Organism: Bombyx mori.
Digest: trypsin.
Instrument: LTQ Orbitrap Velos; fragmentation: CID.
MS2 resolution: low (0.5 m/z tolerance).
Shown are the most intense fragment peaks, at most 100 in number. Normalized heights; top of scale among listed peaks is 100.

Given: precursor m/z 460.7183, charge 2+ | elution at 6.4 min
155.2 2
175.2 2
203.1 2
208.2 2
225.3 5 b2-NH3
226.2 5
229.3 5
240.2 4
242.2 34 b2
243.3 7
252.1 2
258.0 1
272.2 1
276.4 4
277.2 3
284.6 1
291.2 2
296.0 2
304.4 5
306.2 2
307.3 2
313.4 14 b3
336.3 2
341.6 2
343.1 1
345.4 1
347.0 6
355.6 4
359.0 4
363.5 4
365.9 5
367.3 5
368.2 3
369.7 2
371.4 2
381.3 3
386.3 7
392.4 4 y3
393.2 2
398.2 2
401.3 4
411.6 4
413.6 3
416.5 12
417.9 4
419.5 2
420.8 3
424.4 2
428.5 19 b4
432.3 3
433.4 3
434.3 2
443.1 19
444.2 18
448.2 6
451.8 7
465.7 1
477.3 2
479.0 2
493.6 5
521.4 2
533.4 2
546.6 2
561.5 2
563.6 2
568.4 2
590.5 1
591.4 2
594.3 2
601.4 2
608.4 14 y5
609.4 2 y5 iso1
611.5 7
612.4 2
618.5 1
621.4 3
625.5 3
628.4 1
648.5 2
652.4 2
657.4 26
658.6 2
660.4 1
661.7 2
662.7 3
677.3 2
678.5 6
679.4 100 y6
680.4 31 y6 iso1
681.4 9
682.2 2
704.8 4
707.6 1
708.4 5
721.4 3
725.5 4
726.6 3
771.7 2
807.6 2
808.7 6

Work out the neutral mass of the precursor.
919.422 Da, where the mass equals 2 times (m/z − 1.00728).

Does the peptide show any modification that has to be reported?
Yes, namely carbamidomethylation on C7.

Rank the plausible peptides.
IQADTGC(cam)R
Estimated confidence: near certain, 99%

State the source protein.
Bombyx homolog of P-element somatic inhibitor (BmPSI, A8R081), residues 322 to 329; number of other genes with the same peptide: 1.

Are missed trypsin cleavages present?
No site was missed.

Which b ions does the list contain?
b2, b3 and b4.

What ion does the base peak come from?
At m/z 679.4: y6, corresponding to the last 6 residues (ADTGCR), charge 1+.